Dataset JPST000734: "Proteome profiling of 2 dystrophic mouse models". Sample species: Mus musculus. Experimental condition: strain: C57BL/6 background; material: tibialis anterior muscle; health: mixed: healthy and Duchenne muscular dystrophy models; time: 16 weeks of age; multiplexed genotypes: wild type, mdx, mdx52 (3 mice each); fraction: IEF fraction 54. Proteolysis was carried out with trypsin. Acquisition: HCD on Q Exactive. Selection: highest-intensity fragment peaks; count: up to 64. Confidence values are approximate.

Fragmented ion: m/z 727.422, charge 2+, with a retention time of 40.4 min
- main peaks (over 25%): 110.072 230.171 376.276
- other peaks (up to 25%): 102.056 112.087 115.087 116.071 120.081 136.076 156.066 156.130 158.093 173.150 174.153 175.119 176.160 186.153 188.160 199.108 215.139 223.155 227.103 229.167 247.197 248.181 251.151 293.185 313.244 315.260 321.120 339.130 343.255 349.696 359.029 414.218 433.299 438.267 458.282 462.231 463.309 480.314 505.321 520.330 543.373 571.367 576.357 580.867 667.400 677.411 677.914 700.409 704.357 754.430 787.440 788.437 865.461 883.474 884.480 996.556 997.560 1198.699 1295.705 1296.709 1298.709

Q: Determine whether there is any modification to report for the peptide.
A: Modified: yes (a TMT 6/10/11-plex tag on the N-terminus, succinylation on K1 and a TMT 6/10/11-plex tag on K8).

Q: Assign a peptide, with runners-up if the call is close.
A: (tmt)-K(succ)IESFGSK(tmt) [0.90]

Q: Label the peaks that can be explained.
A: {"102.056": "immonium E", "120.081": "immonium F", "230.171": "cleaved tag", "376.276": "y1+", "458.282": "b1+", "463.309": "y2+", "520.330": "y3+", "543.373": "a2+", "571.367": "b2+", "667.400": "y4+", "700.409": "b3+", "754.430": "y5+", "787.440": "b4+", "865.461": "y6-H2O+", "883.474": "y6+", "884.480": "y6+ isotope", "996.556": "y7+"}

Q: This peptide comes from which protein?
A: Peptidyl-prolyl cis-trans isomerase F, mitochondrial (Ppif, Q99KR7), residues 182 to 189.

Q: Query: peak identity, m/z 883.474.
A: The peak at m/z 883.474 is y6+: the last 6 residues (ESFGSK), charge 1+.

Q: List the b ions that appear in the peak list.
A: b1, b2, b3 and b4.

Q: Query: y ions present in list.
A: y1, y2, y3, y4, y5, y6 and y7.